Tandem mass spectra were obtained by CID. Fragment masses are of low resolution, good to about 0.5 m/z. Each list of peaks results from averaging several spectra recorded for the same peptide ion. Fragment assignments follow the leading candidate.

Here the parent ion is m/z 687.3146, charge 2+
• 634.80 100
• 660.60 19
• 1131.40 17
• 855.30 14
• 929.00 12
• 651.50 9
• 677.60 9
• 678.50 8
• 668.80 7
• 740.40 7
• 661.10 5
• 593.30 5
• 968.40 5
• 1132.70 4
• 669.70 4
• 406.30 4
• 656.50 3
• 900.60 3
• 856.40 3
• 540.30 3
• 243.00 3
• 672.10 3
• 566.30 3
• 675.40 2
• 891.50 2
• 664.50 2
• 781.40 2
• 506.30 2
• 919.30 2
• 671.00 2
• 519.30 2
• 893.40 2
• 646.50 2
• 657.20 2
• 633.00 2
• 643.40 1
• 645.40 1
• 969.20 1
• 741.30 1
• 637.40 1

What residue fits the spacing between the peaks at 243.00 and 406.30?
The peaks are 163.30 apart, matching tyrosine (Y) with residue mass 163.06.

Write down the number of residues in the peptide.
Length: 11 residues.

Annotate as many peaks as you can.
243.00 (b2), 406.30 (b3), 506.30 (y4), 519.30 (b4), 566.30 (y9++), 593.30 (y5), 740.40 (y6), 741.30 (y6 13C), 781.40 (b6), 855.30 (y7), 856.40 (y7 13C), 968.40 (y8), 1131.40 (y9)

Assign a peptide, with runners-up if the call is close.
IEYLDFSDSER
Confidence in the match: 0.99

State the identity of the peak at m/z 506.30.
Identity of m/z 506.30: y4 - the last 4 residues (DSER), charge 1+.

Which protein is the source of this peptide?
DNA repair protein rad8 (rad8, P36607), residues 766 to 776.